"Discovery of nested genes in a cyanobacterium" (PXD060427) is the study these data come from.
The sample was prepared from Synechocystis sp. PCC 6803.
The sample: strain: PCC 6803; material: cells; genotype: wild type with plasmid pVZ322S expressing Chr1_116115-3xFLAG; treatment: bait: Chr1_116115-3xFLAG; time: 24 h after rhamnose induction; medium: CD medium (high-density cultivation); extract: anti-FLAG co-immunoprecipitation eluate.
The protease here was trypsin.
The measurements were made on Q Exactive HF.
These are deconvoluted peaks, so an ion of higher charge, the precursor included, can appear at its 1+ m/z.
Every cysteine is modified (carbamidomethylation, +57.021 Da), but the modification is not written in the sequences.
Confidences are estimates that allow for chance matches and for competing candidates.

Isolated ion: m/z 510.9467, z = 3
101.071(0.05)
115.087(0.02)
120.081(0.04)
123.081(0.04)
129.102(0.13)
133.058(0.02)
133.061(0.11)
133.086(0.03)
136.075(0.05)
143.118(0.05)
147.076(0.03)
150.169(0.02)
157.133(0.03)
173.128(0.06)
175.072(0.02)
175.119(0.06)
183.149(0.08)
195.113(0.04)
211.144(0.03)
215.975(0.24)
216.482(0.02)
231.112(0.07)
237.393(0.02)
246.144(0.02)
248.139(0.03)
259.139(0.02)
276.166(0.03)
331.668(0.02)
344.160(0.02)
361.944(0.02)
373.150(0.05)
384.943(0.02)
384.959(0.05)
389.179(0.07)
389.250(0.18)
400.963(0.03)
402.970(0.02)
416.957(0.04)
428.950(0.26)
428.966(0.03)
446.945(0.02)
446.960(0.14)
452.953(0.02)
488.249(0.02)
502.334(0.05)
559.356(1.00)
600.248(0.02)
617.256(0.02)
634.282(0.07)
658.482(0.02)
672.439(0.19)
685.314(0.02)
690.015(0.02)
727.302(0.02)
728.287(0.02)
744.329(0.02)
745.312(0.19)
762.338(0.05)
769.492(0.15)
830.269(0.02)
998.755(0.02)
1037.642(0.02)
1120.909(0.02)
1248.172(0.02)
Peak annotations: 175.12 -> y1, 276.17 -> y2, 389.25 -> y3, 502.33 -> y4, 559.36 -> y5, 672.44 -> y6, 769.49 -> y7, 634.28 -> b5, 762.34 -> b6, 259.14 -> y2-NH3, 373.15 -> b3-H2O, 617.26 -> b5-NH3, 744.33 -> b6-H2O, 745.31 -> b6-NH3, 101.07 -> a1, 248.14 -> a2, 183.15 -> int PL-CO, 211.14 -> int PL, 120.08 -> immonium F
Potential peptides:
  QFDKDQPLGILTR (0.99)
Modified residues: none
Formula: C68H111N19O21
Calculated mass: 1529.8202 Da
Mass error: -1.3 ppm
Bond coverage: 8 of 12
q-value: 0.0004
Source protein: L-threonylcarbamoyladenylate synthase (slr0006, Q55667)
Organism: Synechocystis sp.